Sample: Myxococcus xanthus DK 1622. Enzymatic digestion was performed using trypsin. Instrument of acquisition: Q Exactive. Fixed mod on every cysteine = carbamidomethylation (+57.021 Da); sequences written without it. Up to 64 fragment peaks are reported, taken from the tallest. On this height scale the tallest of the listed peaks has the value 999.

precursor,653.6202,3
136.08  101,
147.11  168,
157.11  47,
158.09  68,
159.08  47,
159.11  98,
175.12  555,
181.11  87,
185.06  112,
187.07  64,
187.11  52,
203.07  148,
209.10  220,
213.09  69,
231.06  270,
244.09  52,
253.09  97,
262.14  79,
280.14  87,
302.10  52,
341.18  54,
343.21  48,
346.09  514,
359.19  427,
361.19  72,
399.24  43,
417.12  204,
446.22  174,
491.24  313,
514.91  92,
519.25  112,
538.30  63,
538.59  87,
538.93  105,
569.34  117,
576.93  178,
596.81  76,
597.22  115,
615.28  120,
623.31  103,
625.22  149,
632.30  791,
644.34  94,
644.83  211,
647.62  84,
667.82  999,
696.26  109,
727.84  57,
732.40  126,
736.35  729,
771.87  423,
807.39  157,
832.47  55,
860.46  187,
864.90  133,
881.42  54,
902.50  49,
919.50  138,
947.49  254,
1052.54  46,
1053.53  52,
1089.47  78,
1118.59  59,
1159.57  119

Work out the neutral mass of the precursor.
A neutral mass of 1957.839 Da follows from (m/z − 1.00728) × 3.

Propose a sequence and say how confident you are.
DDDAAHAPEREEYVADR
Assignment confidence: 0.99

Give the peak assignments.
667.82 (y11^2), 632.30 (y10^2), 736.35 (y12^2), 175.12 (y1), 346.09 (b3), 771.87 (y13^2), 231.06 (b2), 209.10 (internal AH), 417.12 (b4), 576.93 (y15^3), 807.39 (y14^2), 625.22 (b6), 203.07 (a2), 864.90 (y15^2), 615.28 (y16^3), 597.22 (a6), 519.25 (y8^2), 696.26 (b7), 538.93 (y14^3 iso1), 623.31 (y5), 136.08 (immonium Y), 538.59 (y14^3), 181.11 (internal AH-CO), 280.14 (internal AAH), 647.62 (p-H2O^3), 361.19 (y3), 158.09 (y1-NH3), 187.07 (internal DA), 727.84 (y12-NH3^2), 302.10 (internal DDA), 159.08 (internal DA-CO), 157.11 (y1-H2O)
Probable co-eluting peptide: RIEAVYQSPDK (2+), giving 147.11 (y1), 262.14 (y2), 359.19 (y3), 399.24 (b3), 446.22 (y4), 569.34 (b5), 732.40 (b6), 860.46 (b7), 947.49 (b8), 1159.57 (b10)